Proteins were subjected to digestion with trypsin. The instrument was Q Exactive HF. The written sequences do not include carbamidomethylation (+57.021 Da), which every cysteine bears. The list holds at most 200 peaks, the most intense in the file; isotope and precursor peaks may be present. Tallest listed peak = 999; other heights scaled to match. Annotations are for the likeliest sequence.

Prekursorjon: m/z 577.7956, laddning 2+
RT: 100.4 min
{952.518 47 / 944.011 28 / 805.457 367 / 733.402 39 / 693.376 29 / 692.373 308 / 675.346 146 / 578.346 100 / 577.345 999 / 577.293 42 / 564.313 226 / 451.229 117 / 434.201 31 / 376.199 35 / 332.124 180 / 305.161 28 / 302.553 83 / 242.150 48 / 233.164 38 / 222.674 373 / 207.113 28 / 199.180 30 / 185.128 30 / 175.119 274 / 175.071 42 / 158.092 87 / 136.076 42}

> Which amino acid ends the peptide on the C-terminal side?
Arginine, symbol R.

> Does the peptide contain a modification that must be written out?
No modification to report.

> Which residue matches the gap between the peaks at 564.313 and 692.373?
The gap equals 128.060 and corresponds to glutamine (Q), which has a residue mass of 128.059.

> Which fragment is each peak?
175.119 = y1 +R; 451.229 = y3 +FE; 564.313 = y4 +I; 692.373 = y5 +Q; 805.457 = y6 +L; 952.518 = y7 +F; 158.092 = y1-NH3; 434.201 = y3-NH3; 675.346 = y5-NH3; 332.124 = b3-H2O; 175.071 = a2; 242.150 = int LQ; 693.376 = y5 isotope

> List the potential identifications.
1) DSFLQIFER, 99%

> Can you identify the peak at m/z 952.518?
m/z: 952.518 | Ion: y7 | Description: the last 7 residues (FLQIFER), charge 1+

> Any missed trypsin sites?
No missed cleavages.